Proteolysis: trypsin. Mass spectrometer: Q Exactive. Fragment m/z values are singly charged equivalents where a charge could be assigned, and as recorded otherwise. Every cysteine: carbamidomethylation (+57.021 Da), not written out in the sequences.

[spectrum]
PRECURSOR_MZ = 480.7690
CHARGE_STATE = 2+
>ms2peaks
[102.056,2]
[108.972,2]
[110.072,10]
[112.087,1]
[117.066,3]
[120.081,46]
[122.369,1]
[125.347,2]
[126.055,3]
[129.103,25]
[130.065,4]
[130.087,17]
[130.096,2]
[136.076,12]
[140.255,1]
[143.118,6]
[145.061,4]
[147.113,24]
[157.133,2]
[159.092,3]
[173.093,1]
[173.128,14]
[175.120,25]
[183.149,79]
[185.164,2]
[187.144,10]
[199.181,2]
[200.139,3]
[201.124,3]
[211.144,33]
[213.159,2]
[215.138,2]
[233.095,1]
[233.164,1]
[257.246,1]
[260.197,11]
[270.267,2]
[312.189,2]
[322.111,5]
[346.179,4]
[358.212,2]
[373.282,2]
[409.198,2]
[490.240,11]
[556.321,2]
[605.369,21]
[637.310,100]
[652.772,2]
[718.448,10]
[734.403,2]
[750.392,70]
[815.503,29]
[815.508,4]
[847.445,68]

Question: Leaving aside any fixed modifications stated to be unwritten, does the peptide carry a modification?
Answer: No modification to report.

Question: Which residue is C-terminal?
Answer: Arginine, R.

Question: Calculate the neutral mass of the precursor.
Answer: First m/z − 1.00728, then × 2: 959.523 Da.

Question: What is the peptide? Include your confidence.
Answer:
- LPIFWER (95%)

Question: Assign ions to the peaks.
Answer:
* 637.31 = y4
* 183.15 = a2
* 750.39 = y5
* 847.45 = y6
* 120.08 = immonium F
* 211.14 = b2
* 175.12 = y1
* 490.24 = y3
* 159.09 = immonium W
* 102.06 = immonium E
* 358.21 = internal PIF
* 112.09 = immonium R-NH3

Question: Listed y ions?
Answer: y1, y3, y4, y5 and y6.

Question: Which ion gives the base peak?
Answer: The signal at m/z 637.310 is annotated y4: the last 4 residues (FWER), charge 1+.

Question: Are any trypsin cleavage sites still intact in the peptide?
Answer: None were missed.